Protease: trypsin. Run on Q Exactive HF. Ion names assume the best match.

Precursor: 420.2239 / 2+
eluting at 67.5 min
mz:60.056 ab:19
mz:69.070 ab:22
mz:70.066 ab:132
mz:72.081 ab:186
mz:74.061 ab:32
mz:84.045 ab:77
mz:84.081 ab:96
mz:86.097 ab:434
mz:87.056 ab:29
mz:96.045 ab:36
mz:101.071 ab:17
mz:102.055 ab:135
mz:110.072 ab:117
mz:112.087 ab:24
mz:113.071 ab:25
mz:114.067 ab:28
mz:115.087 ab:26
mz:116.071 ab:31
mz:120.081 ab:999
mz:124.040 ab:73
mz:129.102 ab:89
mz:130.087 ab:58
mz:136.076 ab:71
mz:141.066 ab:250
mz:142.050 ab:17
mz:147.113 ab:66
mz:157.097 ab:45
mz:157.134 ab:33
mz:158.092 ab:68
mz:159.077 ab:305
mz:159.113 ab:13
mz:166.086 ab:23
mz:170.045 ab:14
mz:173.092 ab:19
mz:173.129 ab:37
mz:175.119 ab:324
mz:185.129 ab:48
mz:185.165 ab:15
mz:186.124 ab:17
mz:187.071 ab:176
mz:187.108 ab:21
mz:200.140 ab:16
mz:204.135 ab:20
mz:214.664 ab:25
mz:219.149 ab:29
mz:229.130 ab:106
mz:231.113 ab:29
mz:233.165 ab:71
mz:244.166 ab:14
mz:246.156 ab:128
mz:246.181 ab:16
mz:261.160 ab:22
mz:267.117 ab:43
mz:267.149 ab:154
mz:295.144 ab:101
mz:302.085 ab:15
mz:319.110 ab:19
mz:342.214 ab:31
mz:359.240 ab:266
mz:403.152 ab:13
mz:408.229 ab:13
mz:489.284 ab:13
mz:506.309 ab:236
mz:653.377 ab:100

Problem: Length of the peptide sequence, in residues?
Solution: The peptide is 7 residues long.

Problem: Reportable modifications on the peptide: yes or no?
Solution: No reportable modification.

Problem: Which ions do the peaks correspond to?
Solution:
| m/z | ion |
|---|---|
| 175.12 | y1 |
| 246.16 | y2 |
| 359.24 | y3 |
| 506.31 | y4 |
| 653.38 | y5 |
| 187.07 | b2 |
| 158.09 | y1-NH3 |
| 229.13 | y2-NH3 |
| 342.21 | y3-NH3 |
| 489.28 | y4-NH3 |
| 159.08 | a2 |
| 157.13 | int. IA-CO |
| 185.13 | int. IA |
| 233.17 | int. FI-CO |
| 261.16 | int. FI |
| 267.15 | int. FF-CO |
| 295.14 | int. FF |
| 408.23 | int. FFI |
| 84.05 | imm(E-H2O) |
| 86.10 | imm(L/I) |
| 102.06 | imm(E) |
| 112.09 | imm(R-NH3) |
| 120.08 | imm(F) |

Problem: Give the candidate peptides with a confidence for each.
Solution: GEFFIAR (confidence 99%)

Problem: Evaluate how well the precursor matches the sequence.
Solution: theoretical_mz=420.2241; error=-0.6 ppm.

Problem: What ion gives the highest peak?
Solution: m/z 120.081 represents imm(F), namely the immonium ion of phenylalanine.

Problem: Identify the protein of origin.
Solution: UPF0637 protein SAV1106 (SAV1106, Q931T8), residues 166 to 172.